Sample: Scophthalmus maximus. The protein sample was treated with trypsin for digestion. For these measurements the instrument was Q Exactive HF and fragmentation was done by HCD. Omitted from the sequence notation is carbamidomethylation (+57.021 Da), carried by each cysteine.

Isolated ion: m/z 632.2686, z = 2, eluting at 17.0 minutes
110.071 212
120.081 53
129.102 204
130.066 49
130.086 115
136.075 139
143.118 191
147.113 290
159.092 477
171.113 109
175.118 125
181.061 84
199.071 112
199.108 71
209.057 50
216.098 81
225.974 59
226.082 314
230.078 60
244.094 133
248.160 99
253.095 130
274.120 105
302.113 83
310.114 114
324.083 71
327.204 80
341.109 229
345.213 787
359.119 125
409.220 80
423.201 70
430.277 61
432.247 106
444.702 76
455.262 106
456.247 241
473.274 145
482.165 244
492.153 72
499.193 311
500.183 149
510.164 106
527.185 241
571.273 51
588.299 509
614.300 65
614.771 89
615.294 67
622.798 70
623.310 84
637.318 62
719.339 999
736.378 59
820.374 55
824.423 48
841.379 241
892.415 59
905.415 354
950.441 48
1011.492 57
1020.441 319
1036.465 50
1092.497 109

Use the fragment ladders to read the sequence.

The uncharged mass of the precursor at m/z 632.2686 (2+) is 1262.523 Da.

We read the y series from the C-terminus, starting from water plus a proton (19.018):
y1 147.113: +128.095 = K
y2 248.160: +101.047 = T
y3 345.213: +97.053 = P
y4 473.274: +128.061 = Q
y5 588.299: +115.025 = D
y6 719.339: +131.040 = M
y7 905.415: +186.076 = W
y8 1020.441: +115.026 = D
From the end of the y ladder to the whole peptide (MH+): 243.09 = a gap (could be D + Q, or E + N, or G + W, in either order)

b ladder, read from the N-terminal end, beginning with a proton (1.007):
b2 244.094: +243.087 = a gap (could be D + Q, or E + N, or G + W, in either order)
b3 359.119: +115.025 = D

From these steps alone: (243.087 Da)DWMDQPTK.

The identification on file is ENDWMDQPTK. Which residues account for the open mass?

- EN: calculated 243.086, observed 243.087
The peptide's calculated mass is 1262.524 Da.

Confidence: near certain, 99%
Fragment annotation:
- y1+, 147.113
- y2+, 248.160
- y3+, 345.213
- y4+, 473.274
- y5+, 588.299
- y6+, 719.339
- y7+, 905.415
- y8+, 1020.441
- b2+, 244.094
- b3+, 359.119
- y1-H2O+, 129.102
- y1-NH3+, 130.086
- y3-H2O+, 327.204
- y4-H2O+, 455.262
- y4-NH3+, 456.247
- y5-NH3+, 571.273
- y7-NH3++, 444.702
- b2-H2O+, 226.082
- b3-H2O+, 341.109
- b4-H2O+, 527.185
- a2+, 216.098
- PT-CO internal, 171.113
- PT internal, 199.108
- ND internal, 230.078
- DW-CO internal, 274.120
- DW internal, 302.113
- immonium W, 159.092